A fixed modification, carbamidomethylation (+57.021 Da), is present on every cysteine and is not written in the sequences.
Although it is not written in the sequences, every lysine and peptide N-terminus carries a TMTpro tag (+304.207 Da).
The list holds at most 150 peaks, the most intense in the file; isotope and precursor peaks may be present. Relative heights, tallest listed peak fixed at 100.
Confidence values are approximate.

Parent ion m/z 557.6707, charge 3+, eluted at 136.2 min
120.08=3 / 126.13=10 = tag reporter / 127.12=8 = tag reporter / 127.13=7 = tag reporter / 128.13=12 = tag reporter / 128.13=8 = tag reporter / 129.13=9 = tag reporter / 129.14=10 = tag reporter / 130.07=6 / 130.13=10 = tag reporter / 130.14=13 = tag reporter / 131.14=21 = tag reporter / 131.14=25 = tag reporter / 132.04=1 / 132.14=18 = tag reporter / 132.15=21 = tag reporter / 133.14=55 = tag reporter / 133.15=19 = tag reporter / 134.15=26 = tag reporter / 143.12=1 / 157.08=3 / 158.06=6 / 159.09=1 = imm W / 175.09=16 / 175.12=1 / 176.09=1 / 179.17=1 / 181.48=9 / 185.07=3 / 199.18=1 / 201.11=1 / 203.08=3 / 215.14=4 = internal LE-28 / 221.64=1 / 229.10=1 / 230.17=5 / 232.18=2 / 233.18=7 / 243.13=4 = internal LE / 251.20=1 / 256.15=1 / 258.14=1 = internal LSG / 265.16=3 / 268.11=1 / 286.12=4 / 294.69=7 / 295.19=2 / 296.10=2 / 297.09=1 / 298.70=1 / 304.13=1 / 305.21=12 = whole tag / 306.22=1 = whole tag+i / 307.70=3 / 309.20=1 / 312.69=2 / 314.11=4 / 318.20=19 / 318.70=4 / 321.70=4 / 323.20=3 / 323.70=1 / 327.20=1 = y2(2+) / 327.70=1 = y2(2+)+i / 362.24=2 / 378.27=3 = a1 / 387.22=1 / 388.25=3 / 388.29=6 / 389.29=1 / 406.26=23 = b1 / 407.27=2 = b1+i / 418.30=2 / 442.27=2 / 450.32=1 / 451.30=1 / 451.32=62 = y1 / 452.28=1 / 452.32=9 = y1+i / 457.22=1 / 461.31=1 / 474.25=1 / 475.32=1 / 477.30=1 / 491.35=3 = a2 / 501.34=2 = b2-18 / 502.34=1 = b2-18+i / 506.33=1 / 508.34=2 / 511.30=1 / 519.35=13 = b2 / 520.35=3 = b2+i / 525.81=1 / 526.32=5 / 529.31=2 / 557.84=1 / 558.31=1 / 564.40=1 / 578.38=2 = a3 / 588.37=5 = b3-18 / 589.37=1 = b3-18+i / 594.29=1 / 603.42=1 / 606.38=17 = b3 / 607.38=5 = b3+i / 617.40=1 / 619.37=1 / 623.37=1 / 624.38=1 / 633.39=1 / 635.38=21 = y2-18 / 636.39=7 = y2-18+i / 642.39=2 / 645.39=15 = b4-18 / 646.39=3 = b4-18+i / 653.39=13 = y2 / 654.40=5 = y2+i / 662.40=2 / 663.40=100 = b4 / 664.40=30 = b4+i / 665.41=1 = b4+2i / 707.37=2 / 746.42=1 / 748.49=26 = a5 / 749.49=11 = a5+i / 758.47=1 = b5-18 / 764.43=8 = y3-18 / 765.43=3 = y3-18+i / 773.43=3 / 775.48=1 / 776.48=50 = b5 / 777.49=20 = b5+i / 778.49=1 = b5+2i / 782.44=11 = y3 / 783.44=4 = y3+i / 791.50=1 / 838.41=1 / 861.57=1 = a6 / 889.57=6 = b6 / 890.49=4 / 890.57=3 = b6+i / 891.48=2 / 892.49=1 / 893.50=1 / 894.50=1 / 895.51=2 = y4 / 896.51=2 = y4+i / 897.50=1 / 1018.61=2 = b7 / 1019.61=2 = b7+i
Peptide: TLSGLLEW[Oxidation]K
Estimated confidence: 0.90
Alternative assignments: none
PTMs: oxidation on W8
Chemical formula: C65[13C]14H129N13[15N]4O21
Monoisotopic mass: 1669.9900 Da
Precursor mass error: +0.2 ppm
Matched intensity: 80%
Cleavages seen: 8 of 8
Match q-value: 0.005
Protein: Heterogeneous nuclear ribonucleoprotein L-like (Hnrnpll, Q921F4)
Position in protein: 545-553
Organism: Mus musculus
Measured neutral mass: 1669.990 Da
Residues whose order the peaks leave open: none

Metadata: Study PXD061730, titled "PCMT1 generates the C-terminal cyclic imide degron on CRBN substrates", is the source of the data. Organisms in this study: Homo sapiens and Mus musculus. Sample details: run type: fraction series; material: hippocampus; tmt channels: wild type and Crbn knockout mice (4 each); fraction: 7. Peptides were generated by digestion with trypsin. Setup: Orbitrap Eclipse, HCD.